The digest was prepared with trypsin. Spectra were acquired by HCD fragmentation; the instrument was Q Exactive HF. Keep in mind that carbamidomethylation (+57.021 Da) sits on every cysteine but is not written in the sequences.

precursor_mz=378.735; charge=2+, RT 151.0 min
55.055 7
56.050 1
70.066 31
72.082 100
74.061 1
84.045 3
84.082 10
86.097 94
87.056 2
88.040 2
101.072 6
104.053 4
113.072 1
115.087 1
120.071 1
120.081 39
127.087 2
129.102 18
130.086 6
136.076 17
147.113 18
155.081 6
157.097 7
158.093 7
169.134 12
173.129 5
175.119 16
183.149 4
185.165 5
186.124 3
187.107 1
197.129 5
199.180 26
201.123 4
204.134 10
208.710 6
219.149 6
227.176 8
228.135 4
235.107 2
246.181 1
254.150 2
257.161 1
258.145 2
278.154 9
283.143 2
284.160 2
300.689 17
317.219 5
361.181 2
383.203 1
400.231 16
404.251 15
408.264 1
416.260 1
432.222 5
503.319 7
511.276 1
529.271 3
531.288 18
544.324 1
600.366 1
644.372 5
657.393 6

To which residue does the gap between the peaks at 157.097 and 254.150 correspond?
Gap: 97.053 | Match: proline (P) | Residue mass: 97.053

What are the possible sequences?
  VGPVSLGK | 0.99

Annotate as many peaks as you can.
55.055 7 ?
56.050 1 ?
70.066 31 P immonium
72.082 100 V immonium
74.061 1 ?
84.045 3 ?
84.082 10 K-NH3 immonium
86.097 94 L/I immonium
87.056 2 ?
88.040 2 ?
101.072 6 ?
104.053 4 ?
113.072 1 ?
115.087 1 ?
120.071 1 ?
120.081 39 ?
127.087 2 internal GP-CO
129.102 18 a2
130.086 6 y1-NH3
136.076 17 ?
147.113 18 y1
155.081 6 internal GP
157.097 7 b2
158.093 7 ?
169.134 12 internal PV-CO
173.129 5 internal SL-CO
175.119 16 ?
183.149 4 ?
185.165 5 ?
186.124 3 y2-H2O
187.107 1 y2-NH3
197.129 5 internal PV
199.180 26 ?
201.123 4 internal SL
204.134 10 y2
208.710 6 ?
219.149 6 ?
227.176 8 ?
228.135 4 ?
235.107 2 ?
246.181 1 ?
254.150 2 b3
257.161 1 ?
258.145 2 internal SLG
278.154 9 ?
283.143 2 ?
284.160 2 internal PVS
300.689 17 y6++
317.219 5 y3
361.181 2 ?
383.203 1 ?
400.231 16 ?
404.251 15 y4
408.264 1 ?
416.260 1 ?
432.222 5 ?
503.319 7 y5
511.276 1 ?
529.271 3 ?
531.288 18 ?
544.324 1 ?
600.366 1 y6
644.372 5 ?
657.393 6 y7

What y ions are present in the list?
y1, y2, y3, y4, y5, y6 and y7.

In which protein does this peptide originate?
G protein-regulated inducer of neurite outgrowth C-terminal domain-containing protein (GPRIN1, A0ABI7ZHQ7), residues 377 to 384.

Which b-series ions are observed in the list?
b2 and b3.

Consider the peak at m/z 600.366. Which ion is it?
At m/z 600.366 the ion is y6, which denotes the last 6 residues (PVSLGK), charge 1+.